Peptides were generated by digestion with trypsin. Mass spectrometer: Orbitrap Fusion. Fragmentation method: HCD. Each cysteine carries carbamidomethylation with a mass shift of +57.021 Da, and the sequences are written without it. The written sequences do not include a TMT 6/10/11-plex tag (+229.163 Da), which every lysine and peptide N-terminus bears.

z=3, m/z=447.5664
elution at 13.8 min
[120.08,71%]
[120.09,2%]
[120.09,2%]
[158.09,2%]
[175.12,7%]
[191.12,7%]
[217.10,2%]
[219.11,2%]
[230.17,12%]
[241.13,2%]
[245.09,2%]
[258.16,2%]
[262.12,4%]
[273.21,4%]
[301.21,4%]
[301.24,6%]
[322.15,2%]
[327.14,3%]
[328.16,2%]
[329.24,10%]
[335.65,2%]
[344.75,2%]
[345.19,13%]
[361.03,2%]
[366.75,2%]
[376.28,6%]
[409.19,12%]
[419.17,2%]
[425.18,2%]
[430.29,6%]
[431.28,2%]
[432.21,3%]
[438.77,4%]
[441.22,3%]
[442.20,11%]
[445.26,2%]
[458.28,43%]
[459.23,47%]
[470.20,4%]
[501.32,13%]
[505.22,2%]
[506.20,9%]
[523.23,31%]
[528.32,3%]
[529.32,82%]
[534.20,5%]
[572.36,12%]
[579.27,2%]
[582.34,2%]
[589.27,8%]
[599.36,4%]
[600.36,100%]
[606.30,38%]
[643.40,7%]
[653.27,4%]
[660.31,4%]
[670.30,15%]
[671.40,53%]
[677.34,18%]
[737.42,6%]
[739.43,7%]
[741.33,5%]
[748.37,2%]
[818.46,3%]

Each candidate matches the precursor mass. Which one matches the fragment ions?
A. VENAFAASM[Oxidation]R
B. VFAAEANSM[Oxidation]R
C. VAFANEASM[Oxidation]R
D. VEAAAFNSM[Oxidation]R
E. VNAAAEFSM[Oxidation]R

(D)

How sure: almost certain
Peaks accounted for: 600.36: b4, 529.32: b3, 120.08: imm. F, 671.40: b5, 459.23: y4-CH4SO, 458.28: b2, 606.30: y5-CH4SO, 523.23: y4, 677.34: y6-CH4SO, 670.30: y5, 501.32: a3, 345.19: y3-CH4SO, 409.19: y3, 572.36: a4, 230.17: tag ion, 442.20: y8^2, 329.24: b1, 506.20: y4-NH3, 191.12: int. AF-CO, 643.40: a5, 175.12: y1, 430.29: a2, 301.24: a1, 741.33: y6, 653.27: y5-NH3, 262.12: y4^2, 327.14: y5-NH3^2, 818.46: b6, 258.16: y2-CH4SO, 158.09: y1-NH3, 335.65: y5^2, 748.37: y7-CH4SO, 219.11: int. AF, 322.15: y2, 582.34: b4-H2O, 505.22: y4-H2O